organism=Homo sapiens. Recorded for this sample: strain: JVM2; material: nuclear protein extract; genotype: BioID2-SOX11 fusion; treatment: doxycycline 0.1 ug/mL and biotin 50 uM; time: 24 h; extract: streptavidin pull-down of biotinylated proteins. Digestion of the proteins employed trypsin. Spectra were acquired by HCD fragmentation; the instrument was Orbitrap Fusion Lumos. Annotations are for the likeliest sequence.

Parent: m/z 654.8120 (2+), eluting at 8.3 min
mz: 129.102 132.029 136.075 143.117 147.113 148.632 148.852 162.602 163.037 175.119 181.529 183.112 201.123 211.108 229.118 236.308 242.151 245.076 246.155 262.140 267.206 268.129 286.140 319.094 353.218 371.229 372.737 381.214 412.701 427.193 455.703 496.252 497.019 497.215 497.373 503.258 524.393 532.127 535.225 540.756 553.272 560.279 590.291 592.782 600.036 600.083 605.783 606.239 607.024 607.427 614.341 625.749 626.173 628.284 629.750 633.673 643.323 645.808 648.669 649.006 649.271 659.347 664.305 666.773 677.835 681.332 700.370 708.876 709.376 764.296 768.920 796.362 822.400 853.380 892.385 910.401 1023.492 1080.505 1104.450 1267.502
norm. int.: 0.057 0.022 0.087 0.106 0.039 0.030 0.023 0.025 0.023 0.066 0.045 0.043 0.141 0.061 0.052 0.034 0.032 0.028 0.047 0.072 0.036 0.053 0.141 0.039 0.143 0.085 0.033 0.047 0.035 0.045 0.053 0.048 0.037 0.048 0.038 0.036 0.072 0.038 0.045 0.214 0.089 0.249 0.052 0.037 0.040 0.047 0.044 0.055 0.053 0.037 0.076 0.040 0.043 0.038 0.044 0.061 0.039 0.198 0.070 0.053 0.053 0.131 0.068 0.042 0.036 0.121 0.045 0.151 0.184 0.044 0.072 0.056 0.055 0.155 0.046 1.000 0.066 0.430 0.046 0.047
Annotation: 147.11: y1 +K, 262.14: y2 +D, 496.25: y4 +PH, 553.27: y5 +G, 681.33: y6 +Q, 796.36: y7 +D, 853.38: y8 +G, 427.19: y8 2+, 910.40: y9 +G, 455.70: y9 2+, 1023.49: y10 +I, 1080.51: y11 +G, 540.76: y11 2+, 590.29: y12 2+ +V, 229.12: b2 +EV, 286.14: b3 +G, 129.10: y1-H2O, 664.31: y6-NH3, 892.39: y9-H2O, 211.11: b2-H2O, 268.13: b3-H2O, 381.21: b4-H2O, 201.12: a2, 645.81: parent-H2O 2+
Match: EVGIGGDQGPHDK
Chance of being right: 99%
Calculated monoisotopic mass: 1307.6106 Da | Mass error: -0.9 ppm | Explained intensity: 51% | Bond coverage: 11 of 12 | Organism: Homo sapiens